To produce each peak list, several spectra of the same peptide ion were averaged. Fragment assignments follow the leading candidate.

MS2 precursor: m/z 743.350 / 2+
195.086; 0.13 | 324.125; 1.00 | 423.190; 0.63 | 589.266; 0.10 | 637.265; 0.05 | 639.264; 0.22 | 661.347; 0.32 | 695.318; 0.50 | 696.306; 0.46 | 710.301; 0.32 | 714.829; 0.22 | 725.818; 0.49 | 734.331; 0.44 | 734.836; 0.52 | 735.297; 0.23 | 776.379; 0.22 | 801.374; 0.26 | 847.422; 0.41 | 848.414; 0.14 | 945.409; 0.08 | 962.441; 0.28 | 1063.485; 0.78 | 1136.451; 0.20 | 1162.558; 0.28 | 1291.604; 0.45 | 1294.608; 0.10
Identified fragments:
661.347 → y6
776.379 → y7 +D
847.422 → y8 +A
962.441 → y9 +D
1063.485 → y10 +T
1162.558 → y11 +V
1291.604 → y12 +E
714.829 → y13++ +H
195.086 → b2 +GH
324.125 → b3 +E
423.190 → b4 +V
639.264 → b6 +TD
710.301 → b7 +A
945.409 → y9-NH3
734.331 → precursor-H2O++
734.836 → precursor-NH3++
848.414 → y8 M+1
What it could be:
#1 GHEVTDADSANTLR (99%)
Elemental formula: C59H96N20O25 | Calculated monoisotopic mass: 1484.6855 Da | Bond coverage: 8 of 13 | Stretches of unproven order: S9-R14

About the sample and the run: The biological source of the sample is Zea mays. These are CID spectra.